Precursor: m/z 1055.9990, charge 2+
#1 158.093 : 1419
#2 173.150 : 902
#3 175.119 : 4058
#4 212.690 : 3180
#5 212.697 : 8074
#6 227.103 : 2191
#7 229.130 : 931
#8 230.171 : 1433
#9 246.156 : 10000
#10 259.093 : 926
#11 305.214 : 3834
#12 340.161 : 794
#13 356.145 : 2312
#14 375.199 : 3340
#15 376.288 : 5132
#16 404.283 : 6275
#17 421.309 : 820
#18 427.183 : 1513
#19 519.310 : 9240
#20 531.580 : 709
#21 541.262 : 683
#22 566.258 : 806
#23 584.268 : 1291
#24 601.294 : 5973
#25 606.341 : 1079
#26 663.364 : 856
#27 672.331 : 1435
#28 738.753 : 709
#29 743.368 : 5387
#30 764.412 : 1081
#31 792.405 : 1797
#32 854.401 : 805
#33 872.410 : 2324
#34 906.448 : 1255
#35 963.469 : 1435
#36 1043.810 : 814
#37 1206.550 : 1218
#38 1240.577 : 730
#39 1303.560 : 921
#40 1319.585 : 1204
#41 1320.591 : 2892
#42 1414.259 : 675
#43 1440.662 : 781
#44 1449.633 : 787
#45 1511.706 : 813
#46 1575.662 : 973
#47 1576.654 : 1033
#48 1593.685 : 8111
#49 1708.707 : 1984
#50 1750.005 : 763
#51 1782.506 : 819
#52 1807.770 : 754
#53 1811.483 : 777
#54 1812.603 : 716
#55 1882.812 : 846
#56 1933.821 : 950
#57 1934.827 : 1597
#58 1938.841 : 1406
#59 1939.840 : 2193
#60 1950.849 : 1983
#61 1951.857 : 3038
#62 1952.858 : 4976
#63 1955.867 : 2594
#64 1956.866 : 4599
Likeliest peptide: [+304.2071]-VDSGENGFEEAAPEEAR
ID confidence: high
Molecular formula: C82[13C]7H136N22[15N]2O35; Calculated monoisotopic mass: 2109.9775 Da; Mass error: +2.8 ppm; Share of listed intensity explained: 55%; Cleavages seen: 14 of 16; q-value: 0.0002; Source protein: Chloride intracellular channel protein 6 (Clic6, Q811Q2); Position in protein: 262-278; Order taken from the database: F8-E9, P13-E14
Assigned peaks: y1 175.119 | y2 246.156 | y3 375.199 | y5 601.294 | y6 672.331 | y7 743.368 | y8 872.410 | y12 1319.585 | b1 404.283 | b2 519.310 | b3 606.341 | b4 663.364 | b5 792.405 | b6 906.448 | b7 963.469 | y1-NH3 158.093 | y2-NH3 229.130 | y5-NH3 584.268 | y8-H2O 854.401 | y15-NH3 1575.662 | a1 376.288 | a5 764.412 | internal-PE 227.103 | internal-EE 259.093 | internal-PEE 356.145 | internal-APEE 427.183 | intact tag 305.214 | y15-NH3 isotope 1576.654

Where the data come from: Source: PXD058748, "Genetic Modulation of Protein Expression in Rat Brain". Organism of origin: Rattus norvegicus. Sample details: material: whole brain. Protease used: trypsin. The mass spectrometer used was Orbitrap Fusion, with HCD as the fragmentation method.